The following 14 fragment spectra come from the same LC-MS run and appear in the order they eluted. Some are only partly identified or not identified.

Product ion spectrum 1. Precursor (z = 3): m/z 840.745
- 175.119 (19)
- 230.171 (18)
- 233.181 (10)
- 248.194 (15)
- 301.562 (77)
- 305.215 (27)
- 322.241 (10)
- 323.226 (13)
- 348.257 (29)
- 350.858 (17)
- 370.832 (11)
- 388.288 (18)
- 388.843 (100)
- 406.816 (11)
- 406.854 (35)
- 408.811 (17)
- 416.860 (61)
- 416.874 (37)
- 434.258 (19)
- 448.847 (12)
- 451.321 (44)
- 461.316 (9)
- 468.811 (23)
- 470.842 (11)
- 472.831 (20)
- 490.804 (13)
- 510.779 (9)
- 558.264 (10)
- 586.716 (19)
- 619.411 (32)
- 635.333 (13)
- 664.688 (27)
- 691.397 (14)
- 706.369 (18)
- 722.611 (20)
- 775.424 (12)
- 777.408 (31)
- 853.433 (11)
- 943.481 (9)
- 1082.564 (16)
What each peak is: {"y1": 451.32, "y3": 619.41, "b5": 777.41, "intact tag": 305.22, "b1": 434.26, "b4": 706.37, "y11-H3PO4(2+)": 691.40, "b3": 635.33, "b7-H3PO4": 943.48}
Matches:
1) [TMTpro]-ENSAAPS[Phospho]PGRPQSAS[Phospho]PAK[TMTpro]: 70%
2) [TMTpro]-ENSAAPS[Phospho]PGRPQS[Phospho]ASPAK[TMTpro]: 20%
These differ only in where the modification sits.
Species: Mus musculus

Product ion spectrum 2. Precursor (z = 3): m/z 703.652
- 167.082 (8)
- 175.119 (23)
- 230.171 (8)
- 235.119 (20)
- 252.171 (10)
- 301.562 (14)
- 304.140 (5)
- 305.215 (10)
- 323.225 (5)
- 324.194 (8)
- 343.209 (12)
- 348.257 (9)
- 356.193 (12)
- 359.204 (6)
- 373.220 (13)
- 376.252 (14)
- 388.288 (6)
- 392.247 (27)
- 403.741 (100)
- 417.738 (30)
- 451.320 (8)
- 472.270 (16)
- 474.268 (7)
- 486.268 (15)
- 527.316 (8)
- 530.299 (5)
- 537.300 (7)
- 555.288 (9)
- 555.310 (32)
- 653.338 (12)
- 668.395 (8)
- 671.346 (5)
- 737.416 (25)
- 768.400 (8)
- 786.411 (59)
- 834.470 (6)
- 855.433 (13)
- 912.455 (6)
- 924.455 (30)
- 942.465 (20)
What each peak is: {"y7": 786.41, "b2": 555.31, "b1": 392.25, "b4-H3PO4": 737.42, "y1": 175.12, "y9-H3PO4": 942.47, "PH internal": 235.12, "b6-H3PO4(2+)": 486.27, "y3": 373.22, "y8-H3PO4": 855.43, "y3-NH3": 356.19, "intact tag": 305.22, "y7-H2O": 768.40, "a2": 527.32, "b3": 668.40, "y4": 474.27, "b2-H2O": 537.30, "b5-H3PO4": 834.47, "y6-H2O": 671.35}
Matches:
1) [TMTpro]-SYIS[Phospho]PHSS[Phospho]PSQTPTR: 95%
Molecular formula: C78[13C]7H136N22[15N]2O34P2; Species: Mus musculus; Residues whose order the peaks leave open: S4-S8, P9-Q11, P13-T14

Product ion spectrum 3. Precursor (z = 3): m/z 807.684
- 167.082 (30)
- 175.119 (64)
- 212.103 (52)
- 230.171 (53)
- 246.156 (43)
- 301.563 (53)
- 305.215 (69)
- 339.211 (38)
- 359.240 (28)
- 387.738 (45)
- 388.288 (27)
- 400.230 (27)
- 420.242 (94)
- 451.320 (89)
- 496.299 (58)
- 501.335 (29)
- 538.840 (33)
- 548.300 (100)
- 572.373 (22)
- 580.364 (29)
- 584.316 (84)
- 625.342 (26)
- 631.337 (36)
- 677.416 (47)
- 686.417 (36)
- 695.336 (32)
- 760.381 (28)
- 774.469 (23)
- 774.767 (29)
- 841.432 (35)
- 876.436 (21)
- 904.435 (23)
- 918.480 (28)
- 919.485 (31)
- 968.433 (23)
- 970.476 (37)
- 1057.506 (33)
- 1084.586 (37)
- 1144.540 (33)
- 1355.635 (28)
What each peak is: {"b2": 548.30, "b1": 420.24, "intact tag": 305.22, "y1": 175.12, "y4": 496.30, "y2": 246.16, "y8-H3PO4": 970.48, "b3-CH4SO": 631.34, "y7-H3PO4": 841.43, "y10-H3PO4": 1144.54, "y9-H3PO4": 1057.51, "b3": 695.34, "b4-CH4SO": 760.38, "y3": 359.24, "y12-H3PO4": 1355.64, "y5": 625.34, "b6": 968.43, "b6-CH4SO": 904.44}
Matches:
1) [TMTpro]-DQM[Oxidation]EGSPNSSES[Phospho]FEHIAR: 95%
Molecular formula: C90[13C]7H151N26[15N]2O40PS; Species: Mus musculus; Residues whose order the peaks leave open: E4-S6, P7-F13

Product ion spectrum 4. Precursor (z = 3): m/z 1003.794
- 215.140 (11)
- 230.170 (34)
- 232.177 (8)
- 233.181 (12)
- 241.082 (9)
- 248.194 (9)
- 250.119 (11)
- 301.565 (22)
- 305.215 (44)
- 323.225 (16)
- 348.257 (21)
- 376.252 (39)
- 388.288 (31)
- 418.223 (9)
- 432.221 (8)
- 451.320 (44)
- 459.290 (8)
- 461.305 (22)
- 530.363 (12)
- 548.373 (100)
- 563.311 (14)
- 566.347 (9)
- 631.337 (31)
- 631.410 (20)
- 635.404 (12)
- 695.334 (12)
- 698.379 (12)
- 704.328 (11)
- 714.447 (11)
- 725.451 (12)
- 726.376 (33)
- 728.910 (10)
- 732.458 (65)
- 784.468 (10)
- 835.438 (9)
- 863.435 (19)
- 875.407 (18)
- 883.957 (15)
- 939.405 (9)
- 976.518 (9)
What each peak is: {"y2": 548.37, "y4": 732.46, "y1": 451.32, "intact tag": 305.22, "b1": 376.25, "b4-CH4SO": 631.34, "a1": 348.26, "y6(2+)": 631.41, "b6-CH4SO": 875.41, "y3": 635.40, "b4": 695.33, "y8(2+)": 725.45, "y2-H2O": 530.36, "y4-H2O": 714.45, "b6": 939.41, "b2-CH4SO": 459.29}
Matches:
1) [TMTpro]-AM[Oxidation]GDEDS[Phospho]GDS[Phospho]DTSPK[TMTpro]PSPK[TMTpro]: 65%
2) [TMTpro]-AM[Oxidation]GDEDS[Phospho]GDSDTS[Phospho]PK[TMTpro]PSPK[TMTpro]: 15%
3) [TMTpro]-AM[Oxidation]GDEDSGDS[Phospho]DTS[Phospho]PK[TMTpro]PSPK[TMTpro]: 5%
These differ only in where the modification sits.
Species: Mus musculus

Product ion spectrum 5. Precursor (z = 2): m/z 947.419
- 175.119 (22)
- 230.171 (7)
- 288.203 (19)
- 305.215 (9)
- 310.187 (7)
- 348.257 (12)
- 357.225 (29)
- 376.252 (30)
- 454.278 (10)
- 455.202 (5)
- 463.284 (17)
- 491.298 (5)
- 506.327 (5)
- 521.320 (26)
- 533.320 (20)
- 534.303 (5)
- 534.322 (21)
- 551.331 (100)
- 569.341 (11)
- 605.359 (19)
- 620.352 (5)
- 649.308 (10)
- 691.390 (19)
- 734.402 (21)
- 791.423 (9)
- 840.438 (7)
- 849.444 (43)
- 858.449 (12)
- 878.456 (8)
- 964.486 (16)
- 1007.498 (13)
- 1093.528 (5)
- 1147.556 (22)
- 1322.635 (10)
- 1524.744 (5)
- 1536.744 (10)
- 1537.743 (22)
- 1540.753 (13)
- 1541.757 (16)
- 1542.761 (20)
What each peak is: {"y5-H3PO4": 551.33, "b1": 376.25, "y3-H3PO4": 357.23, "y1": 175.12, "b10-H3PO4": 1147.56, "b5": 734.40, "b3": 534.32, "b4": 605.36, "y2": 288.20, "b2": 463.28, "b8": 1007.50, "a1": 348.26, "y4-H3PO4": 454.28, "y5": 649.31, "intact tag": 305.22, "b6": 791.42, "b7": 878.46, "a3": 506.33, "y3": 455.20}
Matches:
1) [TMTpro]-ASAAEGSEAS[Phospho]PPS[Phospho]LR: 99%
Molecular formula: C66[13C]7H123N19[15N]2O33P2; Species: Mus musculus; Residues whose order the peaks leave open: A9-S10

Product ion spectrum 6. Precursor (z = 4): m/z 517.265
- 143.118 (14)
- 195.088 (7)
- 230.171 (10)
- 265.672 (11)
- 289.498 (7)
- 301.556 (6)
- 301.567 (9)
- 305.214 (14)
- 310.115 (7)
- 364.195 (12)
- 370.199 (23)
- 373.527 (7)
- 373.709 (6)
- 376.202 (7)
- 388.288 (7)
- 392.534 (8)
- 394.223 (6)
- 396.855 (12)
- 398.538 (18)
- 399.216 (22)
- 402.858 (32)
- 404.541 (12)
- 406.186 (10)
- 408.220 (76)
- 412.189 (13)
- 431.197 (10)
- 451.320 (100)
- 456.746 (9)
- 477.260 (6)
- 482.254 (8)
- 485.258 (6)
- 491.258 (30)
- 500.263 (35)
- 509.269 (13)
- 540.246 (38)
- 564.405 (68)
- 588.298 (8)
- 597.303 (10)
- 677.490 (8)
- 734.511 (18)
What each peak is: {"y1": 451.32, "y8(3+)": 408.22, "y2": 564.41, "y4": 734.51, "intact tag": 305.21, "b2-H3PO4(2+)": 265.67, "y3": 677.49, "b4-H3PO4(2+)": 373.71}
Matches:
1) [TMTpro]-S[Phospho]RESS[Phospho]PSHGLLK[TMTpro]: 55%
2) [TMTpro]-S[Phospho]RESSPS[Phospho]HGLLK[TMTpro]: 25%
3) [TMTpro]-SRES[Phospho]S[Phospho]PSHGLLK[TMTpro]: 10%
These differ only in where the modification sits.
Species: Mus musculus

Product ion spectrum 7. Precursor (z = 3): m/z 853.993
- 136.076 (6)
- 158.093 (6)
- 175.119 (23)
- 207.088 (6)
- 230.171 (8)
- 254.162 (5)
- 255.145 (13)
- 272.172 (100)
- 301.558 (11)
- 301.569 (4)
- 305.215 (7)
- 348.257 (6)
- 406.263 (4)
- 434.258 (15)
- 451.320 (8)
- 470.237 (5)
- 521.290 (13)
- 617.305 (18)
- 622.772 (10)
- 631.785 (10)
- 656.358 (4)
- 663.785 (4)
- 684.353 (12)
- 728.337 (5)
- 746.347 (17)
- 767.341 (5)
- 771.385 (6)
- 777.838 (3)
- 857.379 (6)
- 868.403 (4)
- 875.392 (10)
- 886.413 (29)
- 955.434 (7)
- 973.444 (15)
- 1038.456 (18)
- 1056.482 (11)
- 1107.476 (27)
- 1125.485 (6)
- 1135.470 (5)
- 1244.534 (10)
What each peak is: {"y2": 272.17, "b5": 886.41, "y1": 175.12, "y8-H3PO4": 1038.46, "y5-H3PO4": 617.31, "y6-H3PO4": 746.35, "b1": 434.26, "b2": 521.29, "y2-NH3": 255.15, "b3": 684.35, "y7-H3PO4": 875.39, "intact tag": 305.22, "b6-H3PO4": 955.43, "b4": 771.39, "y1-NH3": 158.09, "Imm-Y": 136.08, "y9-H3PO4": 1125.49, "y4-H3PO4": 470.24, "y2-H2O": 254.16, "a3": 656.36, "b9-H3PO4(2+)": 663.79, "a1": 406.26, "b5-H2O": 868.40}
Matches:
1) [TMTpro]-ESYSDS[Phospho]M[Oxidation]HSYEEFS[Phospho]EPR: 85%
2) [TMTpro]-ESYSDSM[Oxidation]HS[Phospho]YEEFS[Phospho]EPR: 10%
These differ only in where the modification sits.
Molecular formula: C96[13C]7H149N23[15N]2O45P2S; Species: Mus musculus; Residues whose order the peaks leave open: S6-E15

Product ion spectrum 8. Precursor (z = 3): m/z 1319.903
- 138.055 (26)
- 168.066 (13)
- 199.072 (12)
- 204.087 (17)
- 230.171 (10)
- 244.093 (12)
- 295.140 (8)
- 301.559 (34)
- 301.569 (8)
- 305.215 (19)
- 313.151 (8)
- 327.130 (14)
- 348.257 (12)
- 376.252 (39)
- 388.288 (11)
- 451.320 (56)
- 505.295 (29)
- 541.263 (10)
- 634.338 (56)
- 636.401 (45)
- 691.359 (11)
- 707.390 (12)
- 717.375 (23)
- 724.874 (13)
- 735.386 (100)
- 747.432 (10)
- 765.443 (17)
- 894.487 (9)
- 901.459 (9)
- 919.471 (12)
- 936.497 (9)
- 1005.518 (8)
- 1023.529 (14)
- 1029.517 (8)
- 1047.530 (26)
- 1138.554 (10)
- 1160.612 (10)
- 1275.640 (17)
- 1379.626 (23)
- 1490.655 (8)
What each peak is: {"b4": 735.39, "y1": 451.32, "b3": 634.34, "y3": 636.40, "b1": 376.25, "b2": 505.30, "b7": 1047.53, "b4-H2O": 717.38, "y10-H3PO4": 1379.63, "intact tag": 305.22, "b9": 1275.64, "y4": 765.44, "y6": 1023.53, "DQ internal": 244.09, "a4": 707.39, "b6": 919.47, "a1": 348.26, "PSQLD internal": 541.26, "y7": 1138.55, "y4-H2O": 747.43, "b8": 1160.61, "y5": 894.49, "b6-H2O": 901.46, "PSQ-H2O internal": 295.14, "b7-H2O": 1029.52, "y6-H2O": 1005.52, "PSQ internal": 313.15}
Matches:
1) [TMTpro]-AEETPSQLDQDTQVQDM[Oxidation]DEGS[Phospho]DDEEEGQK[TMTpro]: 90%
2) [TMTpro]-AEETPSQLDQDT[Phospho]QVQDM[Oxidation]DEGSDDEEEGQK[TMTpro]: 5%
These differ only in where the modification sits.
Molecular formula: C143[13C]14H248N37[15N]4O73PS; Species: Mus musculus; Residues whose order the peaks leave open: P5-S6, Q10-D22, G27-Q28

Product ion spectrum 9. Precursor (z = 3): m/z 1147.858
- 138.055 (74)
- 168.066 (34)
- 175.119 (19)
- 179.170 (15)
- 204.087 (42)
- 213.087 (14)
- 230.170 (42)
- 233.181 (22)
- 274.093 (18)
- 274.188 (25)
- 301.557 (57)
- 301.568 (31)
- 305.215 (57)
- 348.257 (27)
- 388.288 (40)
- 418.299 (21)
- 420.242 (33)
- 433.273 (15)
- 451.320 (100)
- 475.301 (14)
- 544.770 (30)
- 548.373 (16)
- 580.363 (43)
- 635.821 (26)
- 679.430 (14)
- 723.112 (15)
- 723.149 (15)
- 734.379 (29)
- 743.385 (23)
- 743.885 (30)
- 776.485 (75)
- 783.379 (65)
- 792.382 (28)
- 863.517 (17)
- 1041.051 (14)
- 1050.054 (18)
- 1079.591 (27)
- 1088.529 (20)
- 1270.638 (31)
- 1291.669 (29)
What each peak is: {"y1": 451.32, "y4": 776.49, "intact tag": 305.22, "y2": 580.36, "b1": 420.24, "b7-H3PO4(2+)": 544.77, "y9": 1291.67, "y7": 1079.59, "b7-H3PO4": 1088.53, "y5": 863.52, "y3": 679.43}
Matches:
1) [TMTpro]-DENERAS[Phospho]LS[Phospho]PM[Oxidation]DEPVPDSESPVEK[TMTpro]: 90%
Molecular formula: C125[13C]14H225N31[15N]4O59P2S; Species: Mus musculus; Residues whose order the peaks leave open: E2-V15, P16-D17, S18-E19

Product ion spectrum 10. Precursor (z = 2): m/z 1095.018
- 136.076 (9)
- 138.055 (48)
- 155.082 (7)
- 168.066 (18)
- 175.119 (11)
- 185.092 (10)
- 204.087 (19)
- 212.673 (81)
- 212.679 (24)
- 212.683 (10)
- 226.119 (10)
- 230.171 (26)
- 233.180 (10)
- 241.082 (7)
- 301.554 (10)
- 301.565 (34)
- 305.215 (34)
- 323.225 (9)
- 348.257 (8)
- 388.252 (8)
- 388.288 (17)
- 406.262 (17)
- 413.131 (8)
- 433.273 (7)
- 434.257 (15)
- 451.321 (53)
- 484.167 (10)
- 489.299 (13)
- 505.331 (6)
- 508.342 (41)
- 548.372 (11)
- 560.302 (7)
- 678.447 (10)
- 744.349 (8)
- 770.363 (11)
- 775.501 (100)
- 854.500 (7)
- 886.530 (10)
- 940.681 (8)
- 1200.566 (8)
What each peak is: {"y5": 775.50, "y1": 451.32, "y2": 508.34, "intact tag": 305.22, "b1": 406.26, "b2-H3PO4": 489.30, "y6-H2O": 886.53, "y4": 678.45}
Matches:
1) [TMTpro]-TT[Phospho]DS[Phospho]DTSIEPGLGK[TMTpro]: 25%
2) [TMTpro]-TTDS[Phospho]DT[Phospho]SIEPGLGK[TMTpro]: 15%
3) [TMTpro]-TTDS[Phospho]DTS[Phospho]IEPGLGK[TMTpro]: 15%
4) [TMTpro]-TT[Phospho]DSDT[Phospho]SIEPGLGK[TMTpro]: 15%
5) anything else: 30%
These differ only in where the modification sits.

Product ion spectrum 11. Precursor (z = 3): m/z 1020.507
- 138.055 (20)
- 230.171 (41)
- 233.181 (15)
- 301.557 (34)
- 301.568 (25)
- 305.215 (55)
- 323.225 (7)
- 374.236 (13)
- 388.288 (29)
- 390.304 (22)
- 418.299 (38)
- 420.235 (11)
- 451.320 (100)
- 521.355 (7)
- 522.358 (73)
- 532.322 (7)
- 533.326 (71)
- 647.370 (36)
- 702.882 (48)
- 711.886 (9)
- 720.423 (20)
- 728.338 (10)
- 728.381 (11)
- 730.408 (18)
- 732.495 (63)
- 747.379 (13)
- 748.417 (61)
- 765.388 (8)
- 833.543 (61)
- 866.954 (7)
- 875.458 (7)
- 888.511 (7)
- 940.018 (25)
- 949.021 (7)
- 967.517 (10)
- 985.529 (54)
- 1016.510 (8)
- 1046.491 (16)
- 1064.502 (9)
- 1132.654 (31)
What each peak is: {"y1": 451.32, "y2": 522.36, "b2": 533.33, "y4": 732.50, "y5": 833.54, "b4": 748.42, "intact tag": 305.22, "b7-H3PO4": 985.53, "b1": 418.30, "b3": 647.37, "y8": 1132.65, "y15-H3PO4(2+)": 940.02, "a1": 390.30, "a4": 720.42, "b4-H2O": 730.41, "b11-H3PO4(2+)": 711.89}
Matches:
1) [TMTpro]-LDNTPAS[Phospho]PPRSPT[Phospho]EPSDTPIAK[TMTpro]: 65%
2) [TMTpro]-LDNTPAS[Phospho]PPRSPTEPS[Phospho]DTPIAK[TMTpro]: 25%
3) [TMTpro]-LDNTPAS[Phospho]PPRS[Phospho]PTEPSDTPIAK[TMTpro]: 5%
These differ only in where the modification sits.
Species: Mus musculus

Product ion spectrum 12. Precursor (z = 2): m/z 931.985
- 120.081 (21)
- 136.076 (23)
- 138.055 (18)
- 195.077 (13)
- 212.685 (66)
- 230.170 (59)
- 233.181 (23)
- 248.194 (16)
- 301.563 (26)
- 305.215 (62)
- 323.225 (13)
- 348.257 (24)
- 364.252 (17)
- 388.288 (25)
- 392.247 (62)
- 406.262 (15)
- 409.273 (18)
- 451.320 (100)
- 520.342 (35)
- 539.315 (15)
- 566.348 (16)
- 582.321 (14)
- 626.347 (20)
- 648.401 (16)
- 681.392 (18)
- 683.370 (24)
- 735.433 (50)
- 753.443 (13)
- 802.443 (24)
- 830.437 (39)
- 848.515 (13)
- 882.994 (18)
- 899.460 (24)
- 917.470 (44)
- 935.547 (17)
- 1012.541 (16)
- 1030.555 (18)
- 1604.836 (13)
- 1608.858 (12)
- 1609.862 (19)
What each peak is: {"y1": 451.32, "b1": 392.25, "intact tag": 305.22, "y4-H3PO4": 735.43, "b6": 917.47, "b5": 830.44, "y2-H3PO4": 520.34, "b6-H2O": 899.46, "b4": 683.37, "a5": 802.44, "Imm-F": 120.08, "b3": 626.35, "precursor-H3PO4(2+)": 882.99, "b7": 1030.56, "a1": 364.25, "y6-H3PO4": 935.55, "y3-H3PO4": 648.40, "b7-H2O": 1012.54, "b2": 539.32, "y5-H3PO4": 848.52}
Matches:
1) [TMTpro]-SFSGFSISQS[Phospho]K[TMTpro]: 99%
Molecular formula: C68[13C]14H130N15[15N]4O27P; Residues whose order the peaks leave open: S8-S10

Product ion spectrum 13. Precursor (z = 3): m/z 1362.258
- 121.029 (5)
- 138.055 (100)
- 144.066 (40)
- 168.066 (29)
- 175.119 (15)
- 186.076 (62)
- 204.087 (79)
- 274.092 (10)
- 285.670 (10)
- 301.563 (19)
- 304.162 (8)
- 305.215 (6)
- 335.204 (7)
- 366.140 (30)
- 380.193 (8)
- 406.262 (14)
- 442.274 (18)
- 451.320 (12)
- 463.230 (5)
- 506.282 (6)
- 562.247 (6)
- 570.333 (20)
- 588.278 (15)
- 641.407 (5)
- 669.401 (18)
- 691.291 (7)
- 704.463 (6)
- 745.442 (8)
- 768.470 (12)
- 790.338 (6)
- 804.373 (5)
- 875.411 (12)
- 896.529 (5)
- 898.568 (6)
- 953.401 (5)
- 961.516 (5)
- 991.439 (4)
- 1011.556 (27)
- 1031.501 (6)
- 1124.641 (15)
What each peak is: {"b6": 1011.56, "b2": 570.33, "b3": 669.40, "b1": 442.27, "y4": 588.28, "b7": 1124.64, "y1": 175.12, "b4": 768.47, "b2(2+)": 285.67, "PPAN internal": 380.19, "b3(2+)": 335.20, "y6": 790.34, "intact tag": 305.22, "b6(2+)": 506.28, "b5": 896.53, "a3": 641.41, "y7": 953.40}
Matches:
1) [TMTpro]-HQVVQDLPPANT[Phospho]FVGTGDTTSTGS[Phospho]EQYSDYSYR: 5%
2) [TMTpro]-HQVVQDLPPANT[Phospho]FVGTGDTTS[Phospho]TGSEQYSDYSYR: 5%
3) [TMTpro]-HQVVQDLPPANTFVGTGDTTS[Phospho]TGS[Phospho]EQYSDYSYR: 5%
4) [TMTpro]-HQVVQDLPPANTFVGT[Phospho]GDTTSTGS[Phospho]EQYSDYSYR: 5%
5) anything else: 80%
These differ only in where the modification sits.

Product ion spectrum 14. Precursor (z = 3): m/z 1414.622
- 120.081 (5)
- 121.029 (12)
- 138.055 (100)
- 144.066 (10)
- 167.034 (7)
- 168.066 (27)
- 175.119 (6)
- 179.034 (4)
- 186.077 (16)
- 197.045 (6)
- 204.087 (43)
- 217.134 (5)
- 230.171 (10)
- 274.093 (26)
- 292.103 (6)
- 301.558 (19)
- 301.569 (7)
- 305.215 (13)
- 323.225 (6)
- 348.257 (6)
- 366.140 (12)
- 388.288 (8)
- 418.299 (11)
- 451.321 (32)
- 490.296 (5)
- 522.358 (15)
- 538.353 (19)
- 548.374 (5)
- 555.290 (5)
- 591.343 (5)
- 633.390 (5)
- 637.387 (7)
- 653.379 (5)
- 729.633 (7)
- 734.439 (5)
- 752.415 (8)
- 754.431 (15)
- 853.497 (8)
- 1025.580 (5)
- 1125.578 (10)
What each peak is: {"y1": 451.32, "y2": 538.35, "y4": 754.43, "intact tag": 305.22, "b1": 418.30, "y5": 853.50, "y3": 653.38, "b3": 633.39, "Imm-F": 120.08, "y7": 1025.58, "b4": 734.44}
Matches:
1) [TMTpro]-LSQTAS[Phospho]EDS[Phospho]DVFGEADAIQNNGTSAEDTAVTDSK[TMTpro]: 25%
2) [TMTpro]-LSQTAS[Phospho]EDSDVFGEADAIQNNGTS[Phospho]AEDTAVTDSK[TMTpro]: 20%
3) [TMTpro]-LSQTAS[Phospho]EDSDVFGEADAIQNNGT[Phospho]SAEDTAVTDSK[TMTpro]: 15%
4) [TMTpro]-LSQTASEDS[Phospho]DVFGEADAIQNNGTS[Phospho]AEDTAVTDSK[TMTpro]: 10%
5) anything else: 30%
These differ only in where the modification sits.

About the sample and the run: Species: Mus musculus. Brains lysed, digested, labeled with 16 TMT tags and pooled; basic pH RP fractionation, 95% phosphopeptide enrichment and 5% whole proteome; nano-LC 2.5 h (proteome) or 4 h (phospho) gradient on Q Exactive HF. Proteins were proteolysed with trypsin. The measurements used Q Exactive HF as the mass spectrometer and HCD for fragmentation.